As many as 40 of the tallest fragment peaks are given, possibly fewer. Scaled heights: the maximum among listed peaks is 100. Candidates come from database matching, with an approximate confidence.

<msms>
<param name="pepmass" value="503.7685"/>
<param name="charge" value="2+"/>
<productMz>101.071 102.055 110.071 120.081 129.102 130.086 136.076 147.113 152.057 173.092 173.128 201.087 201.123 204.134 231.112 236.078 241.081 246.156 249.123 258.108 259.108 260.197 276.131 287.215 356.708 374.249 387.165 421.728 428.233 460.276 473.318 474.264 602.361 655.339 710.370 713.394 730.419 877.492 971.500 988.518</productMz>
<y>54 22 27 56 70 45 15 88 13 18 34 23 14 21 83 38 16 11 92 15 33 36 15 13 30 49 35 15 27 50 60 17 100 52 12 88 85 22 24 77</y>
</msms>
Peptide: EFQEVARK (99%)
Mods: none
Calculated monoisotopic mass: 1005.5243 Da
Bond coverage: 6 of 7
Protein: Medium-chain specific acyl-CoA dehydrogenase, mitochondrial (acadm, A2CG95)
Position in protein: 52-59
Species: Danio rerio
Neutral mass: 1005.522 Da
Residues the ladder does not order: A6-R7
Fragment matches:
147.113	y1
374.249	y3
473.318	y4
602.361	y5
730.419	y6
877.492	y7
129.102	y1-H2O
130.086	y1-NH3
713.394	y6-NH3
356.708	y6-H2O++
259.108	b2-H2O
387.165	b3-H2O
102.055	a1
249.123	a2
258.108	internal QE
276.131	internal FQ
101.071	Q immonium
120.081	F immonium

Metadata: This one is from Danio rerio. Sample conditions: material: larval heads. Enzyme: trypsin. Acquisition was done on Q Exactive. Fragments with a clear isotope pattern were recalculated as singly charged ions.